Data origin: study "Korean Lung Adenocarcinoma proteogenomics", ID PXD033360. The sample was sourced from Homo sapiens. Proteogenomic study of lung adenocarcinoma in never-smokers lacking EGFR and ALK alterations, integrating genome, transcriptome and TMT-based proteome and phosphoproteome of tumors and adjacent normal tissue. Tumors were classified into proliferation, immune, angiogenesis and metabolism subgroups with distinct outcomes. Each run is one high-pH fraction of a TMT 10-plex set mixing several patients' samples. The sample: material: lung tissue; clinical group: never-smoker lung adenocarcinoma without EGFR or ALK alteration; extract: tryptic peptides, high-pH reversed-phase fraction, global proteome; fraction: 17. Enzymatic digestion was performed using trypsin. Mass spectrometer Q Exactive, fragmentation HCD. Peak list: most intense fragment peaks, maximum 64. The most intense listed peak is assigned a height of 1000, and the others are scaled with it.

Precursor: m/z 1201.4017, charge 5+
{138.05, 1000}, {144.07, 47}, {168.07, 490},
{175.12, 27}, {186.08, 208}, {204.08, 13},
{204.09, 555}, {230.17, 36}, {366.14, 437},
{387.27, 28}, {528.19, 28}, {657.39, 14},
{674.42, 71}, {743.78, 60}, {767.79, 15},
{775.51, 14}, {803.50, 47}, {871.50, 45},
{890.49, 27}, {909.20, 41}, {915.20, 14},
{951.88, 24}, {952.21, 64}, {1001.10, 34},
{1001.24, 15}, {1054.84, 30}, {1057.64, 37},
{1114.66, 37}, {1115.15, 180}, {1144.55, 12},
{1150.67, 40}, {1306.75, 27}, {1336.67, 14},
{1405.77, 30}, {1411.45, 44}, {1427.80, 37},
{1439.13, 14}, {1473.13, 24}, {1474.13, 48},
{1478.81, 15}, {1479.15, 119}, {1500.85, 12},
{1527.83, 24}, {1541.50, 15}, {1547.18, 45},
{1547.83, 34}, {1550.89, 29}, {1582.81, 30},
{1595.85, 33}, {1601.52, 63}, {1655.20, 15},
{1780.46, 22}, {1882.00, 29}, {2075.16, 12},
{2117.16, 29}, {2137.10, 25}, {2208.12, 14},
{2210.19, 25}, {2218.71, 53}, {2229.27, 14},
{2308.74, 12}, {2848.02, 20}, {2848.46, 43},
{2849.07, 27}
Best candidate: [TMT6plex]-ESK[TMT6plex]PLTAQQTTK[TMT6plex]LDAPTNLQFVN[Glycan:HexNAc4Hex5Fuc1]ETDSTVLVR isolated at M+2
Match probability: 0.90
Also possible: none found
Calculated mass: 5999.9704 Da
Intensity explained: 81%
Bond coverage: 14 of 31
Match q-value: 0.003
Organism: Homo sapiens
Neutral mass: 6001.972 Da (M+2 peak)
Identified fragments: 138.05 -> HexNAc fragment | 144.07 -> HexNAc fragment | 168.07 -> HexNAc-2H2O | 175.12 -> y1 | 186.08 -> HexNAc-H2O | 204.09 -> HexNAc | 230.17 -> cleaved tag | 366.14 -> HexHexNAc | 387.27 -> y3 | 528.19 -> Hex2HexNAc | 657.39 -> b8(2+) | 674.42 -> y6 | 743.78 -> b14(3+) | 775.51 -> a3 | 803.50 -> b3 | 871.50 -> b18(3+) | 890.49 -> y8 | 909.20 -> b19(3+) | 951.88 -> b20(3+) | 952.21 -> b20(3+)+i | 1001.10 -> b12(2+) | 1057.64 -> b13(2+) | 1115.15 -> b14(2+) | 1150.67 -> b15(2+) | 1306.75 -> b18(2+) | 1411.45 -> Y0(3+) | 1479.15 -> Y1(3+) | 1500.85 -> b21(2+) | 1527.83 -> Y1+Fuc(3+)